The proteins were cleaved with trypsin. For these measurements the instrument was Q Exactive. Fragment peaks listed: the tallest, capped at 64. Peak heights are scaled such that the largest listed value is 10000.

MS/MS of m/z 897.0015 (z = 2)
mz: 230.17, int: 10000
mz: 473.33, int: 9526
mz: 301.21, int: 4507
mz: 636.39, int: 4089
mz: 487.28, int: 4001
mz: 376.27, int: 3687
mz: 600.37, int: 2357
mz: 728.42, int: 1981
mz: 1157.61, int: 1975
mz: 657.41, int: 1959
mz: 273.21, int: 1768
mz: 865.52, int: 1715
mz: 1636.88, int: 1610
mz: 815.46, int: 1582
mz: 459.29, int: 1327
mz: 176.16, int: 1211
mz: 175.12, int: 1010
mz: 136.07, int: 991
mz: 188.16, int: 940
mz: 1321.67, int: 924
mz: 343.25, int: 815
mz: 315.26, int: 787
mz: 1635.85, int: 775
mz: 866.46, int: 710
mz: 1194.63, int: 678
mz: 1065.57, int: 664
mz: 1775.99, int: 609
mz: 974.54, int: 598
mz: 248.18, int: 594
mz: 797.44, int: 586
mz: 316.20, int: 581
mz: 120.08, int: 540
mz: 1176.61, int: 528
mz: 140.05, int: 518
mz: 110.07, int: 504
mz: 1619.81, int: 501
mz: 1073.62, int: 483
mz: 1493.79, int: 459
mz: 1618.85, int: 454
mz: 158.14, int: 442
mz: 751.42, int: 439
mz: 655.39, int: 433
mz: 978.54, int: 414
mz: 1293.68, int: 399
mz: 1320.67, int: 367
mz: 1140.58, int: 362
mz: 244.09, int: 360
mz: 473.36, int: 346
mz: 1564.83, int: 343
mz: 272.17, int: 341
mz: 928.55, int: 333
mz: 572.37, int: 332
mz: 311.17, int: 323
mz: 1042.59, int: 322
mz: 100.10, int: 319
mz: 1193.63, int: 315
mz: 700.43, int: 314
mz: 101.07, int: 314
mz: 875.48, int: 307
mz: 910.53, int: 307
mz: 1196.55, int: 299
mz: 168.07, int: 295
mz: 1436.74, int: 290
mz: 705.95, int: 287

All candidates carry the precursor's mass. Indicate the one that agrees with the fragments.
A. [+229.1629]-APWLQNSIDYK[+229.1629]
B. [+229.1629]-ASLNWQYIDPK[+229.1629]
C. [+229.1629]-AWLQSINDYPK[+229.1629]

Option C. The b and y ion matches total 2 for A, 4 for B and 16 for C.

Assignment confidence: 99%
Explained peaks:
101.07	Imm-Q
136.07	Imm-Y
230.17	tag ion
273.21	a1
301.21	b1
376.27	y1
459.29	a2
473.33	y2
487.28	b2
572.37	a3
600.37	b3
636.39	y3
700.43	a4
728.42	b4
751.42	y4
797.44	b5-H2O
815.46	b5
910.53	b6-H2O
928.55	b6
978.54	y6
1042.59	b7
1065.57	y7
1140.58	b8-NH3
1157.61	b8
1176.61	y8-NH3
1193.63	y8
1320.67	b9